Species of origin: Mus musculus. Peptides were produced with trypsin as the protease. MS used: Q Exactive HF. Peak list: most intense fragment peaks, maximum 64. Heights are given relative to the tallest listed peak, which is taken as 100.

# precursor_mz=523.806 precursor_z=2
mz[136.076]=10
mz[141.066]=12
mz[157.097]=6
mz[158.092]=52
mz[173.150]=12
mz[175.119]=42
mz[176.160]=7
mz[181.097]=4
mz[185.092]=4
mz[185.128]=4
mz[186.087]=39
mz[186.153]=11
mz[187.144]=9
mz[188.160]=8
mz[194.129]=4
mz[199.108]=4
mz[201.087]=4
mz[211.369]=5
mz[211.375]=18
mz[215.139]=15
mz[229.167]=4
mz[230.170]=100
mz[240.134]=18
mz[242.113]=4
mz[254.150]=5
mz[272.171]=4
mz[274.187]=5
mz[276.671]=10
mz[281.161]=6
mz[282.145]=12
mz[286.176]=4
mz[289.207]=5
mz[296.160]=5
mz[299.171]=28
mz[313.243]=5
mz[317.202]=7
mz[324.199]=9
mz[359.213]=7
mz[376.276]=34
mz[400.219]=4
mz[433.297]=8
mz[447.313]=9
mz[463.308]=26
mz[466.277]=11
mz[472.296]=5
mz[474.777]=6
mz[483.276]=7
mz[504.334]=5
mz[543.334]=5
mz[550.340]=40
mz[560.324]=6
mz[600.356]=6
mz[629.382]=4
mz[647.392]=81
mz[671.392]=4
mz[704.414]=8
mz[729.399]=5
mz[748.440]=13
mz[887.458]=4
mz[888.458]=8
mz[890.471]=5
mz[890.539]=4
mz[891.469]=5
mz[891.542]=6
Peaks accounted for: 376.28 (y1), 463.31 (y2), 550.34 (y3), 647.39 (y4), 324.20 (y4(2+)), 748.44 (y5), 186.09 (b2), 299.17 (b3), 400.22 (b4), 629.38 (y4-H2O), 281.16 (b3-H2O), 282.15 (b3-NH3), 158.09 (a2), 157.10 (internal PS-CO), 181.10 (internal TP-H2O), 185.09 (internal PS), 185.13 (internal AL), 187.14 (internal LT-CO), 199.11 (internal TP), 215.14 (internal LT), 286.18 (internal ALT), 230.17 (tag ion)
Best match: NALTPSSK[TMT6plex]
Confidence: secure
Other possibilities: none found
Mods: a TMT 6/10/11-plex tag on K8; Elemental formula: C42[13C]4H80N11[15N]O15; Theoretical neutral mass: 1045.5971 Da; Bonds covered: 6 of 7; Neutral mass: 1045.597 Da